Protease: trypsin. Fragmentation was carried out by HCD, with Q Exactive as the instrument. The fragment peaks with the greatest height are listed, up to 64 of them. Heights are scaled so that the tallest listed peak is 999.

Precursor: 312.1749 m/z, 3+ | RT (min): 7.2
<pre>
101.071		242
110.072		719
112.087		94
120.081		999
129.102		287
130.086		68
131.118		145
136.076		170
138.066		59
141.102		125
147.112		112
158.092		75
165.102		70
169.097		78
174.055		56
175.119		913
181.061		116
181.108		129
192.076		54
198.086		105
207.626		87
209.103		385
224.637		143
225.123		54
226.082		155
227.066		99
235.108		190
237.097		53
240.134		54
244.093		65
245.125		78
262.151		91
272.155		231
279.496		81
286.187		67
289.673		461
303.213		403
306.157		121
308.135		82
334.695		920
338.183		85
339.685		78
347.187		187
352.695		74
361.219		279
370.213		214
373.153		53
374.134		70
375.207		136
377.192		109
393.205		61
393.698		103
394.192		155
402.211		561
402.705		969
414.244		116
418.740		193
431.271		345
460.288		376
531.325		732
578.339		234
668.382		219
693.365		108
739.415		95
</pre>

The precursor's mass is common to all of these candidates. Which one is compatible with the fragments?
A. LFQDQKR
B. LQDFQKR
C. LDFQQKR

B, i.e. LQDFQKR. b and y ions matched to peaks: 3 for A, 7 for B and 3 for C.

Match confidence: 0.99
Peak identities:
ion	m/z
y1	175.119
y2	303.213
y3	431.271
y4	578.339
y4++	289.673
y5	693.365
y5++	347.187
y1-NH3	158.092
y2-NH3	286.187
y3-NH3	414.244
y3-NH3++	207.626
y5-H2O++	338.183
y6-H2O++	402.211
y6-NH3++	402.705
b2-NH3	225.123
internal-QD	244.093
imm Q	101.071
imm R-NH3	112.087
imm F	120.081
Probable second peptide in the scan: VPAHAVVSR/3 at m/z 312.52, with y2 262.151, y3 361.219, y4 460.288, y5 531.325, y6 668.382, y7 739.415